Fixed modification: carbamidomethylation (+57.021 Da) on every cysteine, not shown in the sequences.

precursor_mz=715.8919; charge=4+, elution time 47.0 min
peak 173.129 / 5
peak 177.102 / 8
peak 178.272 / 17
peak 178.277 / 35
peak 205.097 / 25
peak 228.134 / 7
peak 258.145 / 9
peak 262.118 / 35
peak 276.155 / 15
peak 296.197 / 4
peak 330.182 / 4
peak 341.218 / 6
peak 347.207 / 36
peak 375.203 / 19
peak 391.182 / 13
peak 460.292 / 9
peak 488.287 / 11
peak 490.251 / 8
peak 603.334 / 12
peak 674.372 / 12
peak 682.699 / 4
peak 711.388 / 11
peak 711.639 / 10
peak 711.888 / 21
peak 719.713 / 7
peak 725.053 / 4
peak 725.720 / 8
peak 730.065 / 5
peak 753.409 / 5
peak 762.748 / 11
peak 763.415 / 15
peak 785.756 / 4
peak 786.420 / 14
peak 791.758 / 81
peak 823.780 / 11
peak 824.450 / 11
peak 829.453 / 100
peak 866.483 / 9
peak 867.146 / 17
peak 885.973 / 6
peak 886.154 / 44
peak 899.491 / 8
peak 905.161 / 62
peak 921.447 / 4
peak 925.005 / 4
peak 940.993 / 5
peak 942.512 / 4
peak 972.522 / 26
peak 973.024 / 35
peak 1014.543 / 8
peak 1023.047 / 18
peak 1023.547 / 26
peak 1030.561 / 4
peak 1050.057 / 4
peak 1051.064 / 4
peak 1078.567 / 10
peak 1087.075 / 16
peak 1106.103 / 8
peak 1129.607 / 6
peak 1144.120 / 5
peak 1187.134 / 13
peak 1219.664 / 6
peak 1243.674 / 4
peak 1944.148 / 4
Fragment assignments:
- y(2), 276.16
- y(3), 391.18
- y(4), 490.25
- y(5), 603.33
- y(6), 674.37
- y(16)++, 866.48
- y(18)++, 972.52
- y(19)++, 1023.05
- y(20)++, 1087.08
- y(20)+++, 725.05
- y(21)+++, 762.75
- y(22)++, 1187.13
- y(22)+++, 791.76
- y(23)++, 1243.67
- y(23)+++, 829.45
- y(24)+++, 867.15
- y(25)+++, 886.15
- y(26)+++, 905.16
- b(2), 205.10
- b(3), 262.12
- b(4), 375.20
- b(5), 488.29
- b(22)+++, 753.41
- y(2)-H2O, 258.15
- y(20)-NH3++, 1078.57
- b(9)-H2O, 899.49
- a(2), 177.10
- a(4), 347.21
- a(5), 460.29
- prec-H2O++++, 711.39
- prec-NH3++++, 711.64
- int GGL, 228.13
- int GGLL, 341.22
- prec-NH3++++ isotope, 711.89
- y(18)++ isotope, 973.02
- y(19)++ isotope, 1023.55
Shortlist:
  FGGLLSIQTPDKTRLTVSGSQALVDEK	secure
Mods: none; Molecular formula: C125H210N34O42; Calculated mass: 2859.5342 Da; Matched intensity: 78%; Bonds covered: 15 of 26; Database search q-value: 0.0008; Source protein: Topoisomerase 1-associated factor 1 (TOF1, P53840); Location: 360-386; Taxon: Saccharomyces cerevisiae; Precursor neutral mass: 2859.538 Da

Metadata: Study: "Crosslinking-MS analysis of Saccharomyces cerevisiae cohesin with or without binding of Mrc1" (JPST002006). The sample under study is from Saccharomyces cerevisiae. Experimental condition: material: purified proteins (cohesin, Tof1-Csm3, Chl1); treatment: with Mrc1; extract: size exclusion chromatography crosslink enrichment; fraction: SEC fraction 7. Digestion: trypsin. Spectra from Orbitrap Fusion Lumos.